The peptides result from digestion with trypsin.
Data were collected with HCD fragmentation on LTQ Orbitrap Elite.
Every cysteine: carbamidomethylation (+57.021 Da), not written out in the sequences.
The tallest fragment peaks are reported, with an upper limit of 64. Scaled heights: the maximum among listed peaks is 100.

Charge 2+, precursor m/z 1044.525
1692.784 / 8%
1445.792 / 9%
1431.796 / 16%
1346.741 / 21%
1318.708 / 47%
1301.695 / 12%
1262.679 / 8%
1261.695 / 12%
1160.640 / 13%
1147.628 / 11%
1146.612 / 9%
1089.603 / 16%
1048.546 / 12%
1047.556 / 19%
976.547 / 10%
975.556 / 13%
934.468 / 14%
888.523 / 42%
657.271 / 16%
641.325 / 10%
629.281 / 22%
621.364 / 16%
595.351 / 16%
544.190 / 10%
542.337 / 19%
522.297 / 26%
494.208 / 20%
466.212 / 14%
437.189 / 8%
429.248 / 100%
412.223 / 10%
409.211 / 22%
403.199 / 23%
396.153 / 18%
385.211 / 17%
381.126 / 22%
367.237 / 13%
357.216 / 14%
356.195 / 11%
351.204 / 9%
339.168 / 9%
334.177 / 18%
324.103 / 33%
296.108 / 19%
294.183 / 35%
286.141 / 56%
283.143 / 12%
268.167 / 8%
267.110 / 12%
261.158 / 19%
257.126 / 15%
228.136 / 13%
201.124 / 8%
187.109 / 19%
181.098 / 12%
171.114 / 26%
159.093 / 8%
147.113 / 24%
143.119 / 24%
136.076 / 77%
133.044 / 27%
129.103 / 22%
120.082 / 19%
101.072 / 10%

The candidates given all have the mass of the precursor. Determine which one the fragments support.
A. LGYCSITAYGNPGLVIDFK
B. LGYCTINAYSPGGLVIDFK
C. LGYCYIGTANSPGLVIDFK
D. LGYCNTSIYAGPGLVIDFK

It is C, LGYCYIGTANSPGLVIDFK.

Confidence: fairly confident, 90%
What each peak is: 147.113: y1 +K | 294.183: y2 +F | 409.211: y3 +D | 522.297: y4 +I | 621.364: y5 +V | 888.523: y8 +PGL | 975.556: y9 +S | 1089.603: y10 +N | 1160.640: y11 +A | 1261.695: y12 +T | 1318.708: y13 +G | 1431.796: y14 +I | 171.114: b2 +LG | 334.177: b3 +Y | 494.208: b4 +C | 657.271: b5 +Y | 129.103: y1-H2O | 1301.695: y13-NH3 | 143.119: a2 | 466.212: a4 | 629.281: a5 | 268.167: PGL internal | 367.237: PGLV internal | 381.126: GYC internal | 437.189: CYI internal | 544.190: GYCY internal | 595.351: PGLVID internal | 120.082: F immonium | 133.044: C(cam) immonium | 136.076: Y immonium